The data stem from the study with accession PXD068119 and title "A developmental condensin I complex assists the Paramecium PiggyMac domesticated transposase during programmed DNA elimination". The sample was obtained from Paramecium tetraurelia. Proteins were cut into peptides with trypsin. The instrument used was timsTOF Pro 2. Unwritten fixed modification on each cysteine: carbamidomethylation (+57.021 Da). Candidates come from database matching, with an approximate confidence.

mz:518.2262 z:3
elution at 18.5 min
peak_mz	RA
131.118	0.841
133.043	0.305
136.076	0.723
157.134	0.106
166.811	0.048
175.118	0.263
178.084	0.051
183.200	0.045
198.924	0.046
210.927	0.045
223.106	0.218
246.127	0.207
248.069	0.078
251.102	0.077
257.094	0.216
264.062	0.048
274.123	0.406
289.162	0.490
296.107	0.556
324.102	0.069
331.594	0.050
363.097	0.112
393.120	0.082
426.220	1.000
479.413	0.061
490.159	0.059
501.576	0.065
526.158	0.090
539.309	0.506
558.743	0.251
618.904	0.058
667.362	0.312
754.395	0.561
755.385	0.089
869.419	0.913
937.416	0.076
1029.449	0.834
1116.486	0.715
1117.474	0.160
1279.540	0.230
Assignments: y1 = 175.12, y2 = 289.16, y3 = 426.22, y4 = 539.31, y5 = 667.36, y6 = 754.40, y7 = 869.42, y8 = 1029.45, y9 = 1116.49, y9²⁺ = 558.74, y10 = 1279.54, b2 = 274.12, a2 = 246.13, internal YS-CO = 223.11, internal SC = 248.07, internal YS = 251.10, internal CY-CO = 296.11, internal CY = 324.10, internal SCD = 363.10, internal YSCD = 526.16, Imm-C(cam) = 133.04, Imm-Y = 136.08
Suggested sequence: LCYSCDSQIHNR
Confidence: 99%
Runners-up: none
Elemental formula: C62H97N21O22S2; Monoisotopic mass: 1551.6558 Da; Mass error: +0.6 ppm; Explained intensity: 81%; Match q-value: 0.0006; Neutral mass: 1551.657 Da